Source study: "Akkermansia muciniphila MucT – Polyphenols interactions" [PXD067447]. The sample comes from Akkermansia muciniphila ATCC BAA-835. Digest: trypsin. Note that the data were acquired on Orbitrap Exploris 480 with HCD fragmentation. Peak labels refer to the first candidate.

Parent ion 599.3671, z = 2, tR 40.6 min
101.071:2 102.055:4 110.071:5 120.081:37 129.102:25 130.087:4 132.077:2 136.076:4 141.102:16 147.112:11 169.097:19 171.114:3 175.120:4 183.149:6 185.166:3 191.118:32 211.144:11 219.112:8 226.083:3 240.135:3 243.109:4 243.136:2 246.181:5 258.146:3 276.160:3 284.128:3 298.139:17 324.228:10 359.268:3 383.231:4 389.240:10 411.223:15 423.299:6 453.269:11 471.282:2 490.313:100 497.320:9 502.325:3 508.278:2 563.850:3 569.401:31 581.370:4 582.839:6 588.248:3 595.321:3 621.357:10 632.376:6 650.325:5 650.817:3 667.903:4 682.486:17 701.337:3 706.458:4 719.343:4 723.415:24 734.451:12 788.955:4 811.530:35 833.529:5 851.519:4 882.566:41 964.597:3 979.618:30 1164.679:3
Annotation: 147.112 = y1, 246.181 = y2, 359.268 = y3, 569.401 = y5, 682.486 = y6, 811.530 = y7, 882.566 = y8, 979.618 = y9, 490.313 = y9²⁺, 563.850 = y10²⁺, 219.112 = b2, 129.102 = y1-H2O, 130.087 = y1-NH3, 191.118 = a2, 141.102 = int PA-CO, 169.097 = int PA, 183.149 = int LP-CO, 211.144 = int LP, 243.136 = int EL, 298.139 = int PAE, 324.228 = int LPL, 411.223 = int PAEL, 423.299 = int PLLV, 453.269 = int ELPL, 508.278 = int PAELP, 621.357 = int PAELPL, 102.055 = immonium E, 120.081 = immonium F
Matches:
1. AFPAELPLLVK [secure]
Formula: C59H96N12O14
Precursor error: +2.3 ppm
Matched intensity: 76%
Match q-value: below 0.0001
From protein: Single-stranded-DNA-specific exonuclease RecJ (Amuc_0051, B2ULA8)
Measured neutral mass: 1196.720 Da
Order taken from the database: P7-L8